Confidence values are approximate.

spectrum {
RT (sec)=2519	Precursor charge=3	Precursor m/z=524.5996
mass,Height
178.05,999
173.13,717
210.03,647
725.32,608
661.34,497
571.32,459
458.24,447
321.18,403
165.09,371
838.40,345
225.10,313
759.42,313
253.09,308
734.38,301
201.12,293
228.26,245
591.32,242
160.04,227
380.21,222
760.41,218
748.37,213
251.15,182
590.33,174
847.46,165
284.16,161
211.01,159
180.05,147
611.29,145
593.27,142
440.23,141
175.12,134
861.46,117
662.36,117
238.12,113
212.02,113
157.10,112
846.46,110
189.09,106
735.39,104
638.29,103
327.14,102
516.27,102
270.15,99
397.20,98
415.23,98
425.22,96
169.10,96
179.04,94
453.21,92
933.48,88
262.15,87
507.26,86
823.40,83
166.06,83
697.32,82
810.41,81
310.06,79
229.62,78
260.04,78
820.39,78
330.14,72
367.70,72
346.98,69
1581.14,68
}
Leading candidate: SLDHSANLYLHSSK
P(correct): 0.99
Elemental formula: C68H106N20O23 | Calculated monoisotopic mass: 1570.7740 Da | Precursor error: +1.9 ppm | Intensity explained: 37% | Termini: one end was not made by the enzyme
What each peak is: 173.13 is a2, 201.12 is b2, 229.62 is y4++, 321.18 is y3, 367.70 is y6++, 415.23 is y7-H2O++, 440.23 is y4-H2O, 453.21 is b4, 458.24 is y4, 571.32 is y5, 593.27 is b6-H2O, 611.29 is b6, 697.32 is a7, 725.32 is b7, 734.38 is y6, 810.41 is a8, 820.39 is b8-H2O, 838.40 is b8, 847.46 is y7

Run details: Biological source: Temnothorax nylanderi. The proteins were cleaved with trypsin. The mass spectrometer used was Q Exactive HF, with HCD as the fragmentation method.